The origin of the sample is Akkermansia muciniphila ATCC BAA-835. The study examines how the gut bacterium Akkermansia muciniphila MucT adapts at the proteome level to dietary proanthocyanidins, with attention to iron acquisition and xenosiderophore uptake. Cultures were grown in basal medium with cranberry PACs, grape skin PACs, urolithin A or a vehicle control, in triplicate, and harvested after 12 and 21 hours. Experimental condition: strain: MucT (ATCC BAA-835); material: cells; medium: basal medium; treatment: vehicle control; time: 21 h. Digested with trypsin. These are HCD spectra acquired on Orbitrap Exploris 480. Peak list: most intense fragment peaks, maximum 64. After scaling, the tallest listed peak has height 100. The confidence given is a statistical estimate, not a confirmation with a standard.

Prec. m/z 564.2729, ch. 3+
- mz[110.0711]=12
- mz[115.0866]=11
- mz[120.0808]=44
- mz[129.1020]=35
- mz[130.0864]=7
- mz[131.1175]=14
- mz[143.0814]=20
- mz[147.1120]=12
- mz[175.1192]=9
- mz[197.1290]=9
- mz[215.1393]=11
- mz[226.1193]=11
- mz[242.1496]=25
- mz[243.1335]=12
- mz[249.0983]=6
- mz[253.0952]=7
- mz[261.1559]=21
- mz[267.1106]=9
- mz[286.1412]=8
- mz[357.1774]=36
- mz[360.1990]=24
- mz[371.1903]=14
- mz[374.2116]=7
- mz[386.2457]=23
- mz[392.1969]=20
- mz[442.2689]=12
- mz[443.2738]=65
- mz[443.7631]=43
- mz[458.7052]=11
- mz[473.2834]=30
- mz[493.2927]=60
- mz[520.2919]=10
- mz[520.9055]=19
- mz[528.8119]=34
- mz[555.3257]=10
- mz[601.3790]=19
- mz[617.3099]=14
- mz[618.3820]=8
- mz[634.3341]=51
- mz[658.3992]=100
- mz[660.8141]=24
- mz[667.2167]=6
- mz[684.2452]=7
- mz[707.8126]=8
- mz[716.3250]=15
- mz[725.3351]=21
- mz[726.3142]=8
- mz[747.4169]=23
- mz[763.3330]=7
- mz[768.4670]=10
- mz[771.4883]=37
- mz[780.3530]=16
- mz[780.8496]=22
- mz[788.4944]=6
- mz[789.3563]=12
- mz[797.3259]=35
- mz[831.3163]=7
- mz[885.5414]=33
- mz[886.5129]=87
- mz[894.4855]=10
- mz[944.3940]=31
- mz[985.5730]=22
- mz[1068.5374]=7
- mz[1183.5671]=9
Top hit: IQEHDCAFINKMNK (very high)
Mods: none
Elemental formula: C72H115N21O22S2
Mass error: +0.1 ppm
Backbone bonds with an ion: 12 of 13
From protein: Beta-lactamase domain protein (Amuc_0238, B2UMD2)
Position in protein: 103-116
Matched peaks:
- mz[110.0711]=12 <immonium H>
- mz[115.0866]=11 <?>
- mz[120.0808]=44 <immonium F>
- mz[129.1020]=35 <y1-18>
- mz[130.0864]=7 <y1-17>
- mz[131.1175]=14 <?>
- mz[143.0814]=20 <?>
- mz[147.1120]=12 <y1>
- mz[175.1192]=9 <?>
- mz[197.1290]=9 <?>
- mz[215.1393]=11 <?>
- mz[226.1193]=11 <?>
- mz[242.1496]=25 <b2>
- mz[243.1335]=12 <?>
- mz[249.0983]=6 <?>
- mz[253.0952]=7 <?>
- mz[261.1559]=21 <y2>
- mz[267.1106]=9 <?>
- mz[286.1412]=8 <?>
- mz[357.1774]=36 <?>
- mz[360.1990]=24 <?>
- mz[371.1903]=14 <b3>
- mz[374.2116]=7 <y6^2>
- mz[386.2457]=23 <?>
- mz[392.1969]=20 <y3>
- mz[442.2689]=12 <?>
- mz[443.2738]=65 <?>
- mz[443.7631]=43 <?>
- mz[458.7052]=11 <?>
- mz[473.2834]=30 <?>
- mz[493.2927]=60 <?>
- mz[520.2919]=10 <y4>
- mz[520.9055]=19 <?>
- mz[528.8119]=34 <?>
- mz[555.3257]=10 <?>
- mz[601.3790]=19 <?>
- mz[617.3099]=14 <y5-17>
- mz[618.3820]=8 <?>
- mz[634.3341]=51 <y5>
- mz[658.3992]=100 <?>
- mz[660.8141]=24 <y11^2>
- mz[667.2167]=6 <?>
- mz[684.2452]=7 <?>
- mz[707.8126]=8 <?>
- mz[716.3250]=15 <y12-18^2>
- mz[725.3351]=21 <y12^2>
- mz[726.3142]=8 <?>
- mz[747.4169]=23 <y6>
- mz[763.3330]=7 <?>
- mz[768.4670]=10 <?>
- mz[771.4883]=37 <?>
- mz[780.3530]=16 <y13-18^2>
- mz[780.8496]=22 <y13-17^2>
- mz[788.4944]=6 <?>
- mz[789.3563]=12 <y13^2>
- mz[797.3259]=35 <b7>
- mz[831.3163]=7 <?>
- mz[885.5414]=33 <?>
- mz[886.5129]=87 <?>
- mz[894.4855]=10 <y7>
- mz[944.3940]=31 <b8>
- mz[985.5730]=22 <?>
- mz[1068.5374]=7 <y9>
- mz[1183.5671]=9 <y10>
Likely interfering peptide: AAVDLGKIGQR, 2+, precursor 564.33. Ions: 143.0814 b2; 175.1192 y1; 357.1774 b4; 360.1990 y3; 473.2834 y4; 601.3790 y5; 658.3992 y6; 768.4670 b8; 771.4883 y7; 886.5129 y8; 985.5730 y9